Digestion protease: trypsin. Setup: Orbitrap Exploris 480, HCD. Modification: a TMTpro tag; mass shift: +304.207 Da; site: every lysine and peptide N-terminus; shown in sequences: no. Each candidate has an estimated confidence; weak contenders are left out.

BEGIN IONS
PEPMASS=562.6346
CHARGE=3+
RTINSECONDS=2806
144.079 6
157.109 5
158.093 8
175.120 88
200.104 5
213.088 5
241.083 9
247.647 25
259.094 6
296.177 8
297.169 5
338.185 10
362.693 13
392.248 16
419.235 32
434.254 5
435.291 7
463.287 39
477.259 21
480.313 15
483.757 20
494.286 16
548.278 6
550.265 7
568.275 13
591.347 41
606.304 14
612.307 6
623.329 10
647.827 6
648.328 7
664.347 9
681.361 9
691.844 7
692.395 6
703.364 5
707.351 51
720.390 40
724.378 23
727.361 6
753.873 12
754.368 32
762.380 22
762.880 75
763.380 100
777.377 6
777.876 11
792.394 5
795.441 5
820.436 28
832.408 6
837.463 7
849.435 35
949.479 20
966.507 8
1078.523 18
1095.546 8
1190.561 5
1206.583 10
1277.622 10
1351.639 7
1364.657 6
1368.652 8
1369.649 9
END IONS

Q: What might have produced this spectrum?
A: SAQEEITEYRR (99%)

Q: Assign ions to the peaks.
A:
* 175.120 = y1 +R
* 494.286 = y3 +YR
* 247.647 = y3^2
* 623.329 = y4 +E
* 724.378 = y5 +T
* 362.693 = y5^2
* 837.463 = y6 +I
* 419.235 = y6^2
* 966.507 = y7 +E
* 483.757 = y7^2
* 1095.546 = y8 +E
* 548.278 = y8^2
* 612.307 = y9^2 +Q
* 647.827 = y10^2 +A
* 392.248 = b1 +S
* 463.287 = b2 +A
* 591.347 = b3 +Q
* 720.390 = b4 +E
* 849.435 = b5 +E
* 157.109 = y1-H2O
* 158.093 = y1-NH3
* 477.259 = y3-NH3
* 606.304 = y4-NH3
* 707.351 = y5-NH3
* 820.436 = y6-NH3
* 949.479 = y7-NH3
* 1078.523 = y8-NH3
* 1206.583 = y9-NH3
* 1277.622 = y10-NH3
* 703.364 = b4-NH3
* 832.408 = b5-NH3
* 435.291 = a2
* 692.395 = a4
* 200.104 = int(AQ)
* 241.083 = int(EE-H2O)
* 259.094 = int(EE)
* 550.265 = int(TEYR)
* 648.328 = y10^2 isotope

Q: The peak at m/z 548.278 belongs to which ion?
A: The peak at m/z 548.278 is the ion y8^2, which here means the last 8 residues (EEITEYRR), charge 2+.

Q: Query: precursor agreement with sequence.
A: Using the theoretical m/z of 562.6308, one obtains an error of +6.8 ppm.

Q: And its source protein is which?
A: Neurofilament heavy polypeptide (Nefh, P19246), residues 311 to 321.